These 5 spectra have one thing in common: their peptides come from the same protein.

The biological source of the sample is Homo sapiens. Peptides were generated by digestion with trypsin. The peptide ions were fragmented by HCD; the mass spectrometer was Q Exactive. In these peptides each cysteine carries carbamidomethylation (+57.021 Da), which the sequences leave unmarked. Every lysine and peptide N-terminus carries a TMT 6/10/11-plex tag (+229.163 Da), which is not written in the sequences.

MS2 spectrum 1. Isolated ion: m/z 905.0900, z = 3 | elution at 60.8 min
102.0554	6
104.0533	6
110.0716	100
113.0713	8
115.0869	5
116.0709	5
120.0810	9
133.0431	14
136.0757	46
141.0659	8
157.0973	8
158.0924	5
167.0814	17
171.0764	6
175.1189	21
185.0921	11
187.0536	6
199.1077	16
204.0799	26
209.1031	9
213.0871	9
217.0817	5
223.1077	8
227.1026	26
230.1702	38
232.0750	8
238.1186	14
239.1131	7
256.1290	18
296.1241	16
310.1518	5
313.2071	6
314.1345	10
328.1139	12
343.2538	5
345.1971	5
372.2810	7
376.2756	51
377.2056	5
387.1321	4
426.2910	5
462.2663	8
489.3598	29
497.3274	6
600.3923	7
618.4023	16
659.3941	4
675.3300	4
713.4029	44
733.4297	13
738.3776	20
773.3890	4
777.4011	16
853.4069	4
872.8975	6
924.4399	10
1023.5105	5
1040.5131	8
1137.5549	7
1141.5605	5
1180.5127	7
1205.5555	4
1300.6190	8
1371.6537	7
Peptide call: M[+15.9949]IATDPDDTHAYNVADFESLSR
Confidence: secure, 99%
Close rivals: n/a
Peak labels: y1 = 175.1189 | y4 = 462.2663 | y6 = 738.3776 | y7 = 853.4069 | y8 = 924.4399 | y9 = 1023.5105 | y10 = 1137.5549 | y11 = 1300.6190 | y12 = 1371.6537 | b1 = 377.2056 | b5 = 777.4011 | b9 = 1205.5555 | y1-NH3 = 158.0924 | b2-CH4SO = 426.2910 | b3-CH4SO = 497.3274 | b5-CH4SO = 713.4029 | b8-CH4SO = 1040.5131 | b9-CH4SO = 1141.5605 | int(TDP-H2O) = 296.1241 | int(THA) = 310.1518 | int(TDP) = 314.1345 | int(DPD) = 328.1139 | imm(E) = 102.0554 | imm(M) = 104.0533 | imm(H) = 110.0716 | imm(F) = 120.0810 | imm(Y) = 136.0757 | intact tag = 230.1702

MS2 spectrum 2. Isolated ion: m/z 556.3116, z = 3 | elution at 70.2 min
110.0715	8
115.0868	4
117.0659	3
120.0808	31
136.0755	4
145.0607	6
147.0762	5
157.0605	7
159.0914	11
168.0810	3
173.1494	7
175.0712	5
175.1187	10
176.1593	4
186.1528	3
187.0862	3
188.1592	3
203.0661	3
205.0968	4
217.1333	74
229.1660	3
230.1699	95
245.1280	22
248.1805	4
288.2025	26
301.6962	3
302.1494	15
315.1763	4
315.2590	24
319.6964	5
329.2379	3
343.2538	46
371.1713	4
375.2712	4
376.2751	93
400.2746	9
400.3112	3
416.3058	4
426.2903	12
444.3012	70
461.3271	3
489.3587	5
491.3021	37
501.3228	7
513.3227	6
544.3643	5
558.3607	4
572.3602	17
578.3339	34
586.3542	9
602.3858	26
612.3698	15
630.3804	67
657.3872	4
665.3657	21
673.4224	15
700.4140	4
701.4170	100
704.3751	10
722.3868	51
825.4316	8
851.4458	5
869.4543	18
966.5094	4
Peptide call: ITWAPFGSSDK
Confidence: secure, 99%
Close rivals: n/a
Peak labels: y1 = 376.2751 | y2 = 491.3021 | y3 = 578.3339 | y4 = 665.3657 | y5 = 722.3868 | y6 = 869.4543 | y7 = 966.5094 | b1 = 343.2538 | b2 = 444.3012 | b3 = 630.3804 | b4 = 701.4170 | y5-H2O = 704.3751 | y6-H2O = 851.4458 | b2-H2O = 426.2903 | b3-H2O = 612.3698 | a1 = 315.2590 | a2 = 416.3058 | a3 = 602.3858 | a4 = 673.4224 | int(GS-CO) = 117.0659 | int(GS) = 145.0607 | int(SS-CO) = 147.0762 | int(SS-H2O) = 157.0605 | int(SS) = 175.0712 | int(SD) = 203.0661 | int(FG) = 205.0968 | int(PF-CO) = 217.1333 | int(PF) = 245.1280 | int(PFG) = 302.1494 | imm(F) = 120.0808 | imm(W) = 159.0914 | intact tag = 230.1699

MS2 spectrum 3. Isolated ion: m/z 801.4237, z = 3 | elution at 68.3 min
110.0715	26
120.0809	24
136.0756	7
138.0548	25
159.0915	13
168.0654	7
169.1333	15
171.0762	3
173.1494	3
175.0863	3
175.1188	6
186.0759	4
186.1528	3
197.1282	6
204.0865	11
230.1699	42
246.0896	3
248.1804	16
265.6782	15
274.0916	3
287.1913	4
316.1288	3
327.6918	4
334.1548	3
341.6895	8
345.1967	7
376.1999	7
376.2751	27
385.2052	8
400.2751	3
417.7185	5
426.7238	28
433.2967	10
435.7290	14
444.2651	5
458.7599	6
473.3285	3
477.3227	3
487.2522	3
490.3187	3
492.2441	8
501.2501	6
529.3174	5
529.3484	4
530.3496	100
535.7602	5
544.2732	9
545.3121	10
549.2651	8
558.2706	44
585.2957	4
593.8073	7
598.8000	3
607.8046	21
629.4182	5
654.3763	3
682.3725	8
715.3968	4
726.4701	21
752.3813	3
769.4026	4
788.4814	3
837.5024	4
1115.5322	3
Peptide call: DVTHSTMNVFWEPVPGK
Confidence: secure, 99%
Close rivals: n/a
Peak labels: y1 = 376.2751 | y2 = 433.2967 | y3 = 530.3496 | y3^2+ = 265.6782 | y4 = 629.4182 | y5 = 726.4701 | b1 = 345.1967 | b2 = 444.2651 | b3 = 545.3121 | b4 = 682.3725 | b4^2+ = 341.6895 | b5 = 769.4026 | b5^2+ = 385.2052 | b6^2+ = 435.7290 | b7^2+ = 501.2501 | b8 = 1115.5322 | b8^2+ = 558.2706 | b9^2+ = 607.8046 | y6-H2O = 837.5024 | b5-H2O^2+ = 376.1999 | b6-H2O^2+ = 426.7238 | b7-H2O^2+ = 492.2441 | b8-H2O^2+ = 549.2651 | b9-H2O^2+ = 598.8000 | a4 = 654.3763 | int(PV-CO) = 169.1333 | int(PV) = 197.1282 | int(MN) = 246.0896 | int(WE) = 316.1288 | int(FW) = 334.1548 | imm(H) = 110.0715 | imm(F) = 120.0809 | imm(W) = 159.0915 | intact tag = 230.1699

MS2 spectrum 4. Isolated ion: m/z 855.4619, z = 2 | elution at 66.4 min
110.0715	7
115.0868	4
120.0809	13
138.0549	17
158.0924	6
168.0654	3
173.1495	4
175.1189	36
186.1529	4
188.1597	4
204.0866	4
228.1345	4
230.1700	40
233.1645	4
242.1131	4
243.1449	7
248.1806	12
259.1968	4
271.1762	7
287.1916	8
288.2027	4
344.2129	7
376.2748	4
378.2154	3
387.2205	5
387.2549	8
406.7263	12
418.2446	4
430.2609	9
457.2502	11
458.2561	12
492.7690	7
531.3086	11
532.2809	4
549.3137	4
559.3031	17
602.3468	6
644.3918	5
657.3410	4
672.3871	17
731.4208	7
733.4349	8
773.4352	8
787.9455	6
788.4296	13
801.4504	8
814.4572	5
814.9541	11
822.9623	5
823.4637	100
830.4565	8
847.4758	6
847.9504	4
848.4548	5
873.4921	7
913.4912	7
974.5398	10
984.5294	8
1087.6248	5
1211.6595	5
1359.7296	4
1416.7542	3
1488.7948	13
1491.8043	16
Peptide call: GGNTLTGM[+15.9949]ALNFIR
Confidence: secure, 99%
Close rivals: n/a
Peak labels: y1 = 175.1189 | y2 = 288.2027 | y4 = 549.3137 | y6 = 733.4349 | b1 = 287.1916 | b2 = 344.2129 | b3 = 458.2561 | b4 = 559.3031 | b5 = 672.3871 | b6 = 773.4352 | b7 = 830.4565 | y1-NH3 = 158.0924 | y2-NH3 = 271.1762 | y3-NH3 = 418.2446 | y8-CH4SO = 873.4921 | y9-CH4SO = 974.5398 | y10-CH4SO = 1087.6248 | y13-CH4SO = 1359.7296 | b8-CH4SO = 913.4912 | b9-CH4SO = 984.5294 | b11-CH4SO = 1211.6595 | a1 = 259.1968 | a3 = 430.2609 | a4 = 531.3086 | a5 = 644.3918 | p-CH4SO^2+ = 823.4637 | imm(F) = 120.0809 | intact tag = 230.1700

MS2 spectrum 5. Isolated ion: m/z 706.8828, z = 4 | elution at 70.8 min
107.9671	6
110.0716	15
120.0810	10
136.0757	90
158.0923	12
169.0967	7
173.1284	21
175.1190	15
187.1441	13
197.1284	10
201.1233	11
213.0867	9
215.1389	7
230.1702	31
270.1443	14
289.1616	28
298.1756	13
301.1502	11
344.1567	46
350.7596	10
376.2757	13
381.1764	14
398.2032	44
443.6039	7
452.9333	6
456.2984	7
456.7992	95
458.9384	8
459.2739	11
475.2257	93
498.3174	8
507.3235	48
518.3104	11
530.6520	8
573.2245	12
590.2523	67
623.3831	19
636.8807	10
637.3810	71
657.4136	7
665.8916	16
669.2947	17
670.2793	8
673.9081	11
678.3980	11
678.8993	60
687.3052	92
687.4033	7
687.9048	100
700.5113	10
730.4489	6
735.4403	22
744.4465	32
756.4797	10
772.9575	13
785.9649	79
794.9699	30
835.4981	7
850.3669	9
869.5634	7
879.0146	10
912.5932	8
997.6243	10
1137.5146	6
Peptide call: LKPDTPYTITVSSLYPDGEGGR
Confidence: secure, 99%
Close rivals: n/a
Peak labels: y1 = 175.1190 | y3 = 289.1616 | y5 = 475.2257 | y6 = 590.2523 | y7 = 687.3052 | y7^2+ = 344.1567 | y8 = 850.3669 | y11 = 1137.5146 | b2 = 700.5113 | b2^2+ = 350.7596 | b4 = 912.5932 | b4^2+ = 456.7992 | b5^2+ = 507.3235 | b7^2+ = 637.3810 | b8^2+ = 687.9048 | b9^2+ = 744.4465 | b10^2+ = 794.9699 | y1-NH3 = 158.0923 | y6-NH3 = 573.2245 | y7-H2O = 669.2947 | y7-NH3 = 670.2793 | b5-H2O^2+ = 498.3174 | b8-H2O^2+ = 678.8993 | b9-H2O^2+ = 735.4403 | b10-H2O^2+ = 785.9649 | b11-H2O^2+ = 835.4981 | b12-H2O^2+ = 879.0146 | int(TV-CO) = 173.1284 | int(TI-CO) = 187.1441 | int(TI-H2O) = 197.1284 | int(TV) = 201.1233 | int(PD) = 213.0867 | int(TI) = 215.1389 | imm(Y) = 136.0757 | intact tag = 230.1702

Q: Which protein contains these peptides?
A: Collagen alpha-1(XII) chain (COL12A1, Q99715).